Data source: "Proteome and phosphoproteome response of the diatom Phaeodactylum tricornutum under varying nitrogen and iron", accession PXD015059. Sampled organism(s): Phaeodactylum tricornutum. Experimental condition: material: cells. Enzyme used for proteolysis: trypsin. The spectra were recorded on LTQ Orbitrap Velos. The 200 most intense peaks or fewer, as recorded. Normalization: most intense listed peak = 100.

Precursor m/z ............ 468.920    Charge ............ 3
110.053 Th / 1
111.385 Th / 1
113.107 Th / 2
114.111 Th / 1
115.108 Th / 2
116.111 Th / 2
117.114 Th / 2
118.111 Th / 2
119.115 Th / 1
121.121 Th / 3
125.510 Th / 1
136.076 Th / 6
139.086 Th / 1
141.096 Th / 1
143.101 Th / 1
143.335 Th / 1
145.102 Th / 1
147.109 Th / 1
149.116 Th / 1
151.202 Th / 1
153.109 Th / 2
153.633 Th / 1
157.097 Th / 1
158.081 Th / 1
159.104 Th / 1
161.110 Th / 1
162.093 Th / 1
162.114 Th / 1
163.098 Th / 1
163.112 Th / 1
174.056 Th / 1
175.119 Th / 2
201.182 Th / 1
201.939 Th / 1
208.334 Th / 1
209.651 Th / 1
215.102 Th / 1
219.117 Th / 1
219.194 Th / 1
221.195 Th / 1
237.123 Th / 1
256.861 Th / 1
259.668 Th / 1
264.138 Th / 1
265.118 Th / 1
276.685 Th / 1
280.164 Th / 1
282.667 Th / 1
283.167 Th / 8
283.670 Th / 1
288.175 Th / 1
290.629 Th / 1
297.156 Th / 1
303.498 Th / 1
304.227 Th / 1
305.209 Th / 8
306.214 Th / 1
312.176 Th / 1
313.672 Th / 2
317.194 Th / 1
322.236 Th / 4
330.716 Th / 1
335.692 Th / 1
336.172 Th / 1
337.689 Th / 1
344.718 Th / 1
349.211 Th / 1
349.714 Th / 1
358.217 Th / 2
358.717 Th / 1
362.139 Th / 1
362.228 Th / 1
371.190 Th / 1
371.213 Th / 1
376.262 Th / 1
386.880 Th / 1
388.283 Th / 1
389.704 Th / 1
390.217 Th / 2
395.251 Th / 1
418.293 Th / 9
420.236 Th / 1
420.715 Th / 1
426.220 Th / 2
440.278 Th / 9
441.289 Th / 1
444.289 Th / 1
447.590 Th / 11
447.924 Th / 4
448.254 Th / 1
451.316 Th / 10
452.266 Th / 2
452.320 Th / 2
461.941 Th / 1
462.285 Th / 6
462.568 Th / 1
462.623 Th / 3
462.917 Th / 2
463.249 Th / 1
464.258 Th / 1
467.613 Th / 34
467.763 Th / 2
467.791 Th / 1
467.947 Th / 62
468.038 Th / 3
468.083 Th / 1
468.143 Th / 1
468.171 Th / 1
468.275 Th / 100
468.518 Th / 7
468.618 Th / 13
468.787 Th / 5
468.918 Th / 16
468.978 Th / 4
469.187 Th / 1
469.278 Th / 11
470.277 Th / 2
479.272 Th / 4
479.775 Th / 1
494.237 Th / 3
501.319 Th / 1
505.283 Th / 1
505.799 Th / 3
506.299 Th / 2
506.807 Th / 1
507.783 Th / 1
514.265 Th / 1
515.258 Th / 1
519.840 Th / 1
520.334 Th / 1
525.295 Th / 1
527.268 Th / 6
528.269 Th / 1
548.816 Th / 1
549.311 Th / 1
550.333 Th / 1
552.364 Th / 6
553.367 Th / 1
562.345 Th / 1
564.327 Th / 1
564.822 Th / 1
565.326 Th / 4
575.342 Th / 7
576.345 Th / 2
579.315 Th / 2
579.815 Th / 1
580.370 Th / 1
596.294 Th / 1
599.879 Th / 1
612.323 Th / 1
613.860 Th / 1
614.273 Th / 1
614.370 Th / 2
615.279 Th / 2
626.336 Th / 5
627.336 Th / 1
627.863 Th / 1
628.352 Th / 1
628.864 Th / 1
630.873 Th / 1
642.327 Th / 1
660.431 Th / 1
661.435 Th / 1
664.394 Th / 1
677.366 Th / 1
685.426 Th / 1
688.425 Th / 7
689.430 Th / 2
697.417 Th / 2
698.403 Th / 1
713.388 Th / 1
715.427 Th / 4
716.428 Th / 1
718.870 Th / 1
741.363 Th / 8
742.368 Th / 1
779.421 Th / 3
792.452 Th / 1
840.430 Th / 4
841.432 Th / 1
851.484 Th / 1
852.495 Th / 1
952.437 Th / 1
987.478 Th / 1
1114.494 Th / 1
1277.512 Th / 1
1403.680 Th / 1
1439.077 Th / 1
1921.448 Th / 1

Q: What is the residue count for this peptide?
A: Its length is 9 residues.

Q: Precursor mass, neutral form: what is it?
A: The neutral mass is 1403.738 Da, from (m/z − 1.00728) × 3.

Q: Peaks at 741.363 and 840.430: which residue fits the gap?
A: Observed difference: 99.067. Matching residue: valine (V). Residue mass: 99.068.

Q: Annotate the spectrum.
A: 113.107 = reporter ion; 114.111 = reporter ion; 115.108 = reporter ion; 116.111 = reporter ion; 117.114 = reporter ion; 118.111 = reporter ion; 119.115 = reporter ion; 121.121 = reporter ion; 175.119 = y(1); 264.138 = y(4)++; 312.176 = y(2); 313.672 = y(5)++; 362.139 = internal M[Oxidation]VD; 371.190 = y(6)++; 418.293 = b(1); 420.715 = y(7)++; 426.220 = y(3); 447.590 = precursor-CH4SO+++; 447.924 = precursor-CH4SO+++ iso1; 448.254 = precursor-CH4SO+++ iso2; 462.917 = precursor-H2O+++; 463.249 = precursor-H2O+++ iso1; 494.237 = y(8)++; 527.268 = y(4); 528.269 = y(4) iso1; 565.326 = b(2); 626.336 = y(5); 627.336 = y(5) iso1; 664.394 = b(3); 715.427 = b(4)-CH4SO; 716.428 = b(4)-CH4SO iso1; 741.363 = y(6); 742.368 = y(6) iso1; 779.421 = b(4); 840.430 = y(7); 841.432 = y(7) iso1

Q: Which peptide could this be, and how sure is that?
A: [iTRAQ8plex]-IM[Oxidation]VDVTNHR
Est. probability: 0.99

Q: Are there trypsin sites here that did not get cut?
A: None present.

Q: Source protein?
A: Uncharacterized protein (PTTT1_LOCUS47731, A0A8J9TD33), residues 131 to 139.

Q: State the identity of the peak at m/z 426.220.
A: The annotation at m/z 426.220 is y(3), which stands for the last 3 residues (NHR), charge 1+.